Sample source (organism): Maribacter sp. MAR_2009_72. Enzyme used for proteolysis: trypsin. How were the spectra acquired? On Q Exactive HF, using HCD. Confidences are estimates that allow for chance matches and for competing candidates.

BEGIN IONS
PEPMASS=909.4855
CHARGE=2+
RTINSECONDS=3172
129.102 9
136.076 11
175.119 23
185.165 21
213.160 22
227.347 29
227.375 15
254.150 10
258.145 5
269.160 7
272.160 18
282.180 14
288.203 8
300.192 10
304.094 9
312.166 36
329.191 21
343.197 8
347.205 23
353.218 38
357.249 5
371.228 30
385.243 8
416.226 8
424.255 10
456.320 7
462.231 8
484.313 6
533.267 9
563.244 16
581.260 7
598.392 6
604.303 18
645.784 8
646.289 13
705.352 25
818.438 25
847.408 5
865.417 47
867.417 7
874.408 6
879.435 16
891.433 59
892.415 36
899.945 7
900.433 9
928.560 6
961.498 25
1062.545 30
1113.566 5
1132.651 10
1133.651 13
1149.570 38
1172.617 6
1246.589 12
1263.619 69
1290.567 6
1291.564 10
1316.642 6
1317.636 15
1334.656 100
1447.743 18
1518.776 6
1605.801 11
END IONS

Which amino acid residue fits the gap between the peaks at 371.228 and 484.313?
Gap: 113.085 | Match: leucine or isoleucine (L/I) | Residue mass: 113.084

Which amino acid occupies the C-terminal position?
R (arginine).

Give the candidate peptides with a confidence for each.
VLSAIANSTE(+14.02)LTAADATR
Probability: 90%

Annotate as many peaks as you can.
175.119 y1 | 185.165 a2 | 213.160 b2 | 254.150 internal-LSA-18 | 272.160 internal-LSA | 282.180 b3-18 | 300.192 b3 | 329.191 y3-18 | 343.197 internal-SAIA | 347.205 y3 | 353.218 b4-18 | 371.228 b4 | 385.243 internal-LSAI | 456.320 a5 | 462.231 y4 | 484.313 b5 | 533.267 y5 | 604.303 y6 | 705.352 y7 | 818.438 y8 | 961.498 y9 | 1062.545 y10 | 1149.570 y11 | 1246.589 y12-17 | 1263.619 y12 | 1316.642 y13-18 | 1317.636 y13-17 | 1334.656 y13 | 1447.743 y14 | 1518.776 y15 | 1605.801 y16

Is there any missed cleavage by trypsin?
Missed sites: 0.

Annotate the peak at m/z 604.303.
For m/z 604.303, the assignment is y6: the last 6 residues (AADATR), charge 1+.

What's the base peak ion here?
The peak at m/z 1334.656 is the ion y13, which here means the last 13 residues (ANSTELTAADATR), charge 1+.

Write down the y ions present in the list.
y1, y3, y4, y5, y6, y7, y8, y9, y10, y11, y12, y13, y14, y15 and y16.